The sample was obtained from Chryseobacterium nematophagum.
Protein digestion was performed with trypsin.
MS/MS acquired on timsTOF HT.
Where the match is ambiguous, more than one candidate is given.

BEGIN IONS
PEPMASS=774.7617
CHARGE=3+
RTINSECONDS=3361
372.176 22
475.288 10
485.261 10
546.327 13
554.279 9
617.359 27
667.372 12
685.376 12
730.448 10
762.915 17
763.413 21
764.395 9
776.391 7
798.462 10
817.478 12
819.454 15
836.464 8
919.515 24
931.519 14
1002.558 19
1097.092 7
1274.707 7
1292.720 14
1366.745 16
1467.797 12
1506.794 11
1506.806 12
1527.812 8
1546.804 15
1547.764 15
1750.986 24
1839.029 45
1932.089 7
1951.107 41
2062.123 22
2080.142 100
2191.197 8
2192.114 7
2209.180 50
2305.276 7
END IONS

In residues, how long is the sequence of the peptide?
Length: 23 residues.

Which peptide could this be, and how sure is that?
IEELSLLGTHNIANSLAASIAGK [firm]

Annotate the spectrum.
372.176  b_3+
475.288  y_5+
485.261  b_4+
546.327  y_6+
554.279  b_5-H2O+
617.359  y_7+
667.372  b_6-H2O+
685.376  b_6+
730.448  y_8+
762.915  y_16++
763.413  y_16++ 13C
798.462  b_7+
817.478  y_9+
819.454  y_17++
919.515  y_19++
931.519  y_10+
1002.558  y_11+
1366.745  y_14+
1467.797  y_15+
1506.806  y_16-H2O+
1750.986  y_18+
1951.107  y_20+
2062.123  y_21-H2O+
2080.142  y_21+
2191.197  y_22-H2O+
2209.180  y_22+

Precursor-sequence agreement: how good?
The calculated m/z is 774.7603, so the error is +1.8 ppm.